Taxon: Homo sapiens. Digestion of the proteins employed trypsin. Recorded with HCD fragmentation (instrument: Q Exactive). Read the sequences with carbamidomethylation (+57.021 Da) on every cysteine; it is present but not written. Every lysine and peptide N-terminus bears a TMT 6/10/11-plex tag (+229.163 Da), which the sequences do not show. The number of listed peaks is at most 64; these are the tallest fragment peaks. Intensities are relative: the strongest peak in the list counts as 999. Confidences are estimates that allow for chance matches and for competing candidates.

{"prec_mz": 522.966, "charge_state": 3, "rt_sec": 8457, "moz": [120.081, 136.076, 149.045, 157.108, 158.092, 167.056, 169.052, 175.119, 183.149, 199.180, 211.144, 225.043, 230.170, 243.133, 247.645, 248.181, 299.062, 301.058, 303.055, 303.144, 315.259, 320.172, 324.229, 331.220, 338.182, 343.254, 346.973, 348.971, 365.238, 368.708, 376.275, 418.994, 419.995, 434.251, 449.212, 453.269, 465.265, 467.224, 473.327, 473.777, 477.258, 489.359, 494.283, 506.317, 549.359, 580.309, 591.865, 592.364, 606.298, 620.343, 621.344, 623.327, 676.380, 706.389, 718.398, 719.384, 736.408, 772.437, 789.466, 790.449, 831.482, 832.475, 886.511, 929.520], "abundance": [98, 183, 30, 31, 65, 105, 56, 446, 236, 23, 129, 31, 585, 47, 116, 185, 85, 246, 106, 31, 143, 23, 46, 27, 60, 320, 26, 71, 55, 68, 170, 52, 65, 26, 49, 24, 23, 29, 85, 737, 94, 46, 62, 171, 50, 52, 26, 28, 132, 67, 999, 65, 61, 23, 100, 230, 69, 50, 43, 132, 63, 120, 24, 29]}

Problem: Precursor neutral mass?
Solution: It is 1565.876 Da, since (m/z − 1.00728) × 3 gives that value.

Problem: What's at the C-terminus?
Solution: That is arginine (R).

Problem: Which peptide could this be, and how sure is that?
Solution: {"LYDPLLEYRR": "99%"}

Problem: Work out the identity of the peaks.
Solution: y1 (175.12); y2 (331.22); y3 (494.28); y3(2+) (247.65); y4 (623.33); y5 (736.41); y5(2+) (368.71); y7(2+) (473.78); b1 (343.25); b2 (506.32); b3 (621.34); b4 (718.40); b5 (831.48); y1-H2O (157.11); y1-NH3 (158.09); y3-NH3 (477.26); y4-NH3 (606.30); y5-NH3 (719.38); y6-NH3 (832.48); y7-NH3 (929.52); y7-NH3(2+) (465.27); a1 (315.26); int PL-CO (183.15); int PL (211.14); int LE (243.13); int YR (320.17); int PLL (324.23); int EYR (449.21); int PLLE (453.27); int PLLEYR (772.44); imm Y (136.08); tag ion (230.17)

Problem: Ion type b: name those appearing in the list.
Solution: b1, b2, b3, b4 and b5.

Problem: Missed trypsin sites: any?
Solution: Missed sites: 1, after R9.

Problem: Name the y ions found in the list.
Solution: y1, y2, y3, y4, y5 and y7.

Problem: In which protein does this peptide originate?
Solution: Phosphatidylinositol-3,5-bisphosphate 3-phosphatase MTMR2 (MTMR2, Q13614), residues 208 to 217.